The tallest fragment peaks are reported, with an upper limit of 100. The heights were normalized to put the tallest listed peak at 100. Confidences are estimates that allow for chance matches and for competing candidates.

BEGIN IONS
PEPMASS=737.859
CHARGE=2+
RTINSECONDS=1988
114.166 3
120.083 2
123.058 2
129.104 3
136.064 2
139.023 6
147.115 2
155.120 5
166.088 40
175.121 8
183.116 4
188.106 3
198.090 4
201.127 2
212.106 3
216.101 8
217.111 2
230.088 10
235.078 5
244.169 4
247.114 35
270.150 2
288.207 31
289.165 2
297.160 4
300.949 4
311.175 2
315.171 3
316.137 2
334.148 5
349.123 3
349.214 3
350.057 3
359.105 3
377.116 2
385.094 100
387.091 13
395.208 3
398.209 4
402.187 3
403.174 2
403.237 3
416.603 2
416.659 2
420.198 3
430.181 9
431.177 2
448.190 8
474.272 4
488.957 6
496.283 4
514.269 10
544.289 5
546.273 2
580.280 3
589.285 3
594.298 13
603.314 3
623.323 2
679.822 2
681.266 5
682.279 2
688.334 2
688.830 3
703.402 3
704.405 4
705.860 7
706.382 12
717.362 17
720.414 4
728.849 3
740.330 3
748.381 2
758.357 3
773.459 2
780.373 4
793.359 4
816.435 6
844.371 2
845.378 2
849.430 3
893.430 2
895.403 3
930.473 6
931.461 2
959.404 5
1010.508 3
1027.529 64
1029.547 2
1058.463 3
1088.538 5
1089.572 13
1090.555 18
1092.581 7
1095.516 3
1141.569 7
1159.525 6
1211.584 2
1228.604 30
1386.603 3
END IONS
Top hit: VM(ox)SNPNVNEADIR (confident)
Formula: C59H99N19O23S
Monoisotopic mass: 1473.6882 Da
Bond coverage: 12 of 12
Precursor neutral mass: 1473.703 Da
Residues the ladder does not order: none
Peak labels: y1 at 175.121; b2-CH4SO at 183.116; b2 at 247.114; b3-CH4SO at 270.150; y2 at 288.207; internal PNV at 311.175; b3-H2O at 316.137; b3 at 334.148; internal M(ox)SN at 349.123; y3 at 403.237; a4 at 420.198; b4-H2O at 430.181; b4 at 448.190; y4 at 474.272; y9^2 at 514.269; y5 at 603.314; y12^2 at 688.334; y12^2 isotope at 688.830; p-CH4SO^2 at 705.860; y6 at 717.362; p-H2O^2 at 728.849; b7 at 758.357; y7 at 816.435; y8 at 930.473; y9-NH3 at 1010.508; y9 at 1027.529; y10 at 1141.569; y11-NH3 at 1211.584; y11 at 1228.604

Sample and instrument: Sample details: material: bacterial cells; medium: meat simulation medium; time: exponential growth phase. Digestion of the proteins employed trypsin. Mass spectrometer: Q Exactive HF-X. Fragmentation method: HCD.